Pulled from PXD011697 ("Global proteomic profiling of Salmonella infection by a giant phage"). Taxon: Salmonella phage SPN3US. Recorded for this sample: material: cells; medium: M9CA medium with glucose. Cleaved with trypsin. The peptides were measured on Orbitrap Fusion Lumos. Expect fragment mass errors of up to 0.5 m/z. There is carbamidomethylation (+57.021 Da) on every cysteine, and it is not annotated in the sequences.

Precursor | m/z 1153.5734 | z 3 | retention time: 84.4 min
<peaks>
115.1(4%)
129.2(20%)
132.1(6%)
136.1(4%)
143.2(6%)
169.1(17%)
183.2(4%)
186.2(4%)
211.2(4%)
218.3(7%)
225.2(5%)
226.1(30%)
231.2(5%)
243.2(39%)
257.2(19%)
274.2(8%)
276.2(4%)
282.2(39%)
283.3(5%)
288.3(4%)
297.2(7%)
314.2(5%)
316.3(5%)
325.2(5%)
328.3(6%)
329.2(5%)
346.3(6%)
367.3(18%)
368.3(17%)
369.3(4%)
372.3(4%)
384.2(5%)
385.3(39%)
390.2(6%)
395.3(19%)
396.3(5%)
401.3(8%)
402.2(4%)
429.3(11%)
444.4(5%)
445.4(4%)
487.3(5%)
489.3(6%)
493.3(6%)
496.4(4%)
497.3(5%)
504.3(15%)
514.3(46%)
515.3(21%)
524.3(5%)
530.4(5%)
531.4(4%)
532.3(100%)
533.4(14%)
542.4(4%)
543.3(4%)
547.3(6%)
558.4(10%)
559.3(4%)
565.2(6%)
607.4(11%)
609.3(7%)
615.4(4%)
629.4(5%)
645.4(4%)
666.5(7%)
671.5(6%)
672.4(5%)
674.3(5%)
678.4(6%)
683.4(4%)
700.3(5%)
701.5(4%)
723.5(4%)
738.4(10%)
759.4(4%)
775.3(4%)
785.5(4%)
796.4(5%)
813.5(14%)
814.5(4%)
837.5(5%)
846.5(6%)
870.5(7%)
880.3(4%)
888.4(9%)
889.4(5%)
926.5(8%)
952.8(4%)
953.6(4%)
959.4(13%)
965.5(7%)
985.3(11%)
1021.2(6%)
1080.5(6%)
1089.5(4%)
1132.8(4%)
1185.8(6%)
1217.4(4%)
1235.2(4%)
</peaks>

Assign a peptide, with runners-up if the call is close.
AANKFPAIIYGGSEAPIAIELDHDQVMNM[Oxidation]QAK, highly likely

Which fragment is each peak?
129.2 → y1-H2O+ or b3++
136.1 → imm Y
143.2 → b2+
257.2 → b3+
328.3 → y3-H2O+
346.3 → y3+
367.3 → b4-H2O+
385.3 → b4+
493.3 → y4+
504.3 → a5+
514.3 → b5-H2O+
532.3 → b5+
533.4 → b5+ iso1
607.4 → y5+
629.4 → b6+
683.4 → b7-NH3+
700.3 → b7+
738.4 → y6+
796.4 → b8-NH3+
813.5 → b8+
814.5 → b8+ iso1
837.5 → y7+
926.5 → b9+
965.5 → y8+
985.3 → y17++
1080.5 → y9+

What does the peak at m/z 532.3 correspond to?
You are looking at b5+ at m/z 532.3, which corresponds to the first 5 residues (AANKF), charge 1+.

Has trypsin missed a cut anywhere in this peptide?
Cleavage did not occur after K4; the total is 1.

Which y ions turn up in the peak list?
y3, y4, y5, y6, y7, y8, y9 and y17.